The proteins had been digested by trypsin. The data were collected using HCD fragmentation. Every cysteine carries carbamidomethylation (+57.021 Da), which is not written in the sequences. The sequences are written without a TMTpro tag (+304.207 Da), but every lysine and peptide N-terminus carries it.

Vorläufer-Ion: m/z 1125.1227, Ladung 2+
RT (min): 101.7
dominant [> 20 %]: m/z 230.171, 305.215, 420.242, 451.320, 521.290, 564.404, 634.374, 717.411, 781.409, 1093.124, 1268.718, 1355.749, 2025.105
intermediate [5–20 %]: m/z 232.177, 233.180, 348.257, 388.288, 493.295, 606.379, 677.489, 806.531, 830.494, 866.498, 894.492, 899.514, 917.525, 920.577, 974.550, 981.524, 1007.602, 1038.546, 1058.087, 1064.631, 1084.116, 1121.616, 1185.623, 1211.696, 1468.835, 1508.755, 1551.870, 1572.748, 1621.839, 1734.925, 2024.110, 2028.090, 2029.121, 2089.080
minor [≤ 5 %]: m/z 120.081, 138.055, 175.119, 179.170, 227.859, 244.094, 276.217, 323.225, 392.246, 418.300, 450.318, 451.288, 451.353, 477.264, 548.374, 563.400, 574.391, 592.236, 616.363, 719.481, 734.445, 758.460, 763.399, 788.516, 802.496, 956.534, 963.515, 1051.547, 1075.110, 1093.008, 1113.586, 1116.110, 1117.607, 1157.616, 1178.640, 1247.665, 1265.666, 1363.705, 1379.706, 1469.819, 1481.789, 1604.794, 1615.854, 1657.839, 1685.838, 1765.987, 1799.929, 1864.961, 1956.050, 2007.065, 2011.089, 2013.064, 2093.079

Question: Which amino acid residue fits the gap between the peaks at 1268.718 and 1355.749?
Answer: A residue mass of 87.032, that of serine (S), matches the observed gap of 87.031.

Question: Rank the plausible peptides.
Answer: DTLM(ox)LSGFGSNEILK
Estimated confidence: confident, 99%
Lower-ranked matches: nothing close

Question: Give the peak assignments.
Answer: 451.32 is y1 +K, 564.40 is y2 +L, 677.49 is y3 +I, 806.53 is y4 +E, 920.58 is y5 +N, 1007.60 is y6 +S, 1064.63 is y7 +G, 1211.70 is y8 +F, 1268.72 is y9 +G, 1355.75 is y10 +S, 1468.84 is y11 +L, 420.24 is b1 +D, 521.29 is b2 +T, 634.37 is b3 +L, 781.41 is b4 +M(ox), 894.49 is b5 +L, 981.52 is b6 +S, 1038.55 is b7 +G, 1185.62 is b8 +F, 1572.75 is b12, 1685.84 is b13 +I, 788.52 is y4-H2O, 1551.87 is y12-CH4SO, 616.36 is b3-H2O, 717.41 is b4-CH4SO, 763.40 is b4-H2O, 830.49 is b5-CH4SO, 917.53 is b6-CH4SO, 963.52 is b6-H2O, 974.55 is b7-CH4SO, 1121.62 is b8-CH4SO, 1178.64 is b9-CH4SO, 1265.67 is b10-CH4SO, 1379.71 is b11-CH4SO, 1508.76 is b12-CH4SO, 1621.84 is b13-CH4SO, 1734.93 is b14-CH4SO, 392.25 is a1, 493.30 is a2, 606.38 is a3, 866.50 is a5, 1157.62 is a8, 1657.84 is a13, 1093.12 is parent-CH4SO^2+, 1116.11 is parent-H2O^2+, 244.09 is int(NE), 120.08 is Imm-F, 305.22 is tag ion

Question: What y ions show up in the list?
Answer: y1, y2, y3, y4, y5, y6, y7, y8, y9, y10 and y11.

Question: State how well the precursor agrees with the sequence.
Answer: Calculated m/z: 1125.1208; error: +1.7 ppm.